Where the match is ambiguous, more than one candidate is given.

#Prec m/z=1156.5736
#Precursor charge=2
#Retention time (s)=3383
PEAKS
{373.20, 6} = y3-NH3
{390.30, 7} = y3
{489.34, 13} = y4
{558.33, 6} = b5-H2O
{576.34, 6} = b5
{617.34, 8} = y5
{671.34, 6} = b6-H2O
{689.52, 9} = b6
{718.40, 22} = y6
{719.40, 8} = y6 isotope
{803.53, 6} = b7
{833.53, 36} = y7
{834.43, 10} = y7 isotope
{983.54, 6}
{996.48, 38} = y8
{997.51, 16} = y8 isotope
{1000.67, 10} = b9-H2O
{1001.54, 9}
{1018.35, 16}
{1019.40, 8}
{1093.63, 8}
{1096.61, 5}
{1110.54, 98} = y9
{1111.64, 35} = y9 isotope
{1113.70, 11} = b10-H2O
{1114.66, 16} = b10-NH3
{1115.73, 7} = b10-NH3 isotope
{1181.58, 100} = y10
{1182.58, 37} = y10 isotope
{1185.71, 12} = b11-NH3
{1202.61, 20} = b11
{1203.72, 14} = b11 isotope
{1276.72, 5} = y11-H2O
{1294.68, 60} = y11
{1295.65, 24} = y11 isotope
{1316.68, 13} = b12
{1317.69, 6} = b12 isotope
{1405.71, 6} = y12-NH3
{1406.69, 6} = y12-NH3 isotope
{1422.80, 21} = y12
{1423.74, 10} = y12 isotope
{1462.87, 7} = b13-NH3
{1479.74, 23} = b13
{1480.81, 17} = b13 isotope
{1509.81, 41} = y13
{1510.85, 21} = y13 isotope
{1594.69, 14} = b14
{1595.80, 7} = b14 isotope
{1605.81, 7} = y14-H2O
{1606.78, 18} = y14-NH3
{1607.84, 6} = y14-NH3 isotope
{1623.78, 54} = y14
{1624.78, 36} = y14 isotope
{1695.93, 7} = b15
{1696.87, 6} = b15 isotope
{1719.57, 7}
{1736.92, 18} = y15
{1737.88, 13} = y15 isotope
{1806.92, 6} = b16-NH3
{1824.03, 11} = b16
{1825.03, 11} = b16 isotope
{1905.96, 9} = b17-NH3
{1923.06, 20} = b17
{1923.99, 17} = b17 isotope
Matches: {"VFESLINSQLANYDTQVQDK": "99%"}
Modified residues: none | Chemical formula: C101H158N26O36 | Calculated mass: 2311.1332 Da | Explained intensity: 95% | Source protein: Recyclin-1 (RCY1, P39531) | Protein positions: 368-387 | Protein's organism: Saccharomyces cerevisiae

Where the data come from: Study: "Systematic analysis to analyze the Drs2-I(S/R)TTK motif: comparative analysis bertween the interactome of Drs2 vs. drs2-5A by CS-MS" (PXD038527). Species: Saccharomyces cerevisiae. Recorded for this sample: material: cells; treatment: DSSO crosslinking 2.5 mM; extract: GFP-Trap pull-down. Protease for the digest: trypsin. How were the spectra acquired? On LTQ Orbitrap Velos, using CID. The fragment scans are low resolution (about ±0.5 m/z).